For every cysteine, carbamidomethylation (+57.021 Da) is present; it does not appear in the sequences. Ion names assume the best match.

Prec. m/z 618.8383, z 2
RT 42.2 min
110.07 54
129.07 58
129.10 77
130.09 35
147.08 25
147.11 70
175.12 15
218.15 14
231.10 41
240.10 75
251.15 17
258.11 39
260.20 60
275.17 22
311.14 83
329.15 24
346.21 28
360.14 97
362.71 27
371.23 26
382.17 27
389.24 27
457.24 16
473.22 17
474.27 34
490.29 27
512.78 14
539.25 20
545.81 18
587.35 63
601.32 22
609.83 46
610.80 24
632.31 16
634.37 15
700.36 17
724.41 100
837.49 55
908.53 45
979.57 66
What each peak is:
y1 +K 147.11
y2 +A 218.15
y3 +G 275.17
y4 +A 346.21
y5 +Q 474.27
y6 +L 587.35
y7 +H 724.41
y7²⁺ 362.71
y8 +L 837.49
y9 +A 908.53
y10 +A 979.57
y10²⁺ 490.29
b2 +EQ 258.11
b3 +A 329.15
y1-H2O 129.10
y1-NH3 130.09
y5-NH3 457.24
y11-NH3²⁺ 545.81
b2-H2O 240.10
b3-H2O 311.14
b4-H2O 382.17
b6-H2O 632.31
precursor-H2O²⁺ 609.83
AG internal 129.07
LH internal 251.15
immonium H 110.07
Top candidate: EQAALHLQAGAK 0.99
Chemical formula: C53H89N17O17
Bonds covered: 10 of 11
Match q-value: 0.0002

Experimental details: The proteins underwent trypsin digestion. Tandem mass spectra were obtained on Orbitrap Exploris 480 by means of HCD fragmentation.